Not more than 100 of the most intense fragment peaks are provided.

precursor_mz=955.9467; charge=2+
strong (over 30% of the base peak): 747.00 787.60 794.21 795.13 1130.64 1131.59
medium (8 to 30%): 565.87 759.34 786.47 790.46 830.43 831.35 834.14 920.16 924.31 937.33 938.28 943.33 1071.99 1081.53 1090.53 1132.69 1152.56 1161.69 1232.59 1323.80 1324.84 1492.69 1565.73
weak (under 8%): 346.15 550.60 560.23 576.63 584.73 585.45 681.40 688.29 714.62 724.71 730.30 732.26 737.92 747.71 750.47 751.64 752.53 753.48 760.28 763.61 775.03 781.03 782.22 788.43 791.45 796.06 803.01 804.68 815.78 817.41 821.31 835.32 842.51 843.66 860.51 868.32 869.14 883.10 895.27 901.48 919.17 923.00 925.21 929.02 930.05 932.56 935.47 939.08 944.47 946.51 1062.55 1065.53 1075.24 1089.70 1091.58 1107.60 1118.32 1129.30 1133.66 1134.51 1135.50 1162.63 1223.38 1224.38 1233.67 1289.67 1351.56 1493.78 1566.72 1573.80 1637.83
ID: DESSPYAAM[Oxidation]LAAQDVAQK (confidence 0.99)
Molecular formula: C80H127N21O31S
Calculated monoisotopic mass: 1909.8728 Da
Mass error: +3.2 ppm
Matched intensity: 32%
Cleavages seen: 12 of 17
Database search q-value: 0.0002
Organism: Chlamydomonas reinhardtii
Precursor neutral mass: 1909.879 Da
Order taken from the database: D1-E2, P5-Y6, D14-V15, A16-K18
Fragment matches: y3 (346.15), y5 (560.23), y6 (688.29), y7 (759.34), y8 (830.43), y9 (943.33), y10 (1090.53), y11 (1161.69), y12 (1232.59), y14 (1492.69), y14^2 (747.00), y15^2 (790.46), y16^2 (834.14), b8 (821.31), b10 (1081.53), b11 (1152.56), b13 (1351.56), b15 (1565.73), b7-H2O (732.26), y7+i (760.28), y8+i (831.35), y9+i (944.47), y10+i (1091.58), y11+i (1162.63), y12+i (1233.67), y14+i (1493.78), b15+i (1566.72)

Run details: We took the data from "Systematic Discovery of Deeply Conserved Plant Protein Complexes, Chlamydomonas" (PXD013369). Sampled organism(s): Chlamydomonas reinhardtii. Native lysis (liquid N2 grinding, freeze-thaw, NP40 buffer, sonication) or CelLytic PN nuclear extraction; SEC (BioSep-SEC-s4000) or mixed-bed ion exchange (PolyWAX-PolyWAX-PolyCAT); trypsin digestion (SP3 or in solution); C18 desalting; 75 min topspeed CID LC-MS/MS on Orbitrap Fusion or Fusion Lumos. Sample conditions: run type: fraction series; strain: UTEX 2337 (cell wall-less); material: whole cells; extract: nuclear extract (CelLytic PN kit); method: size exclusion fractionation (BioSep-SEC-s4000), Orbitrap Fusion; fraction: 14. Proteolysis was carried out with trypsin. Fragment masses are of low resolution, good to about 0.5 m/z.